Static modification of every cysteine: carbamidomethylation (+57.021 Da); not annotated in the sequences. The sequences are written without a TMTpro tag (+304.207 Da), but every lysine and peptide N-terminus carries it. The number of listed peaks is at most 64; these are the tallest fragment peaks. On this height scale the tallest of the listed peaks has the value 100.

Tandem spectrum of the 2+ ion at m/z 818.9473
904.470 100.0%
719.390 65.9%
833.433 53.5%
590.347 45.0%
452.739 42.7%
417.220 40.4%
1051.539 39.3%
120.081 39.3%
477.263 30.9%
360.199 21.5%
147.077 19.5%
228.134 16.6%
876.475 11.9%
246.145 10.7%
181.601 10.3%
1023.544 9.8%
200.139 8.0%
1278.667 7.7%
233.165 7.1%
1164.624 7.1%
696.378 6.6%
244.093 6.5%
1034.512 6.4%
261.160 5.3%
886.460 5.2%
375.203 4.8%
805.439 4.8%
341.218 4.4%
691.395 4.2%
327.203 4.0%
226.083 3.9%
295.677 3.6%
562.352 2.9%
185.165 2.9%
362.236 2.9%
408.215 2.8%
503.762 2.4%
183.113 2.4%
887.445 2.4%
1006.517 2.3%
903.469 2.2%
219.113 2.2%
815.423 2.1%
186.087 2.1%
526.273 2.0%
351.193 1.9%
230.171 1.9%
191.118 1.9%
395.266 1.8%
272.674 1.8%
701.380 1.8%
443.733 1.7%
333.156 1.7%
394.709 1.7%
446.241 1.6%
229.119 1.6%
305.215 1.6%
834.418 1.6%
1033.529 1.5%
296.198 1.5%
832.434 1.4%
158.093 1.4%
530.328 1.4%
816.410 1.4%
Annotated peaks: 904.47 b6, 719.39 b4, 833.43 b5, 590.35 b3, 1051.54 b7, 120.08 immonium F, 477.26 b2, 147.08 y1, 228.13 y2-H2O, 876.48 a6, 246.15 y2, 1023.54 a7, 1278.67 b9, 233.17 internal-FL-CO, 1164.62 b8, 244.09 internal-EN, 1034.51 b7-NH3, 261.16 internal-FL, 886.46 b6-H2O, 375.20 internal-FLN, 805.44 a5, 341.22 y3-H2O, 691.40 a4, 327.20 internal-NLV, 226.08 internal-EN-H2O, 562.35 a3, 362.24 b1, 887.45 b6-NH3, 219.11 internal-AF, 815.42 b5-H2O, 186.09 internal-NA, 191.12 internal-AF-CO, 701.38 b4-H2O, 333.16 internal-NAF, 446.24 internal-NAFL, 229.12 y2-NH3, 305.22 whole tag, 1033.53 b7-H2O, 158.09 internal-NA-CO, 816.41 b5-NH3
Hits:
- GDLENAFLNLVQ (confident, 99%)
Mods: only the fixed ones
Formula: C67[13C]7H118N16[15N]2O23
Theoretical neutral mass: 1635.8793 Da
Error: +0.5 ppm
Explained intensity: 76%
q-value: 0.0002
Protein: Annexin A2 (Anxa2, P07356)
Position in protein: 250-261
Observed mass: 1635.880 Da

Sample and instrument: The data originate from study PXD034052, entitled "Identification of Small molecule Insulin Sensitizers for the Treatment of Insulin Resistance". The sample analysed here came from Mus musculus. The sample: multiplex: pooled TMTpro-16plex channels of mixed experimental conditions. The enzyme used for digestion was trypsin. Setup: Orbitrap Eclipse, HCD.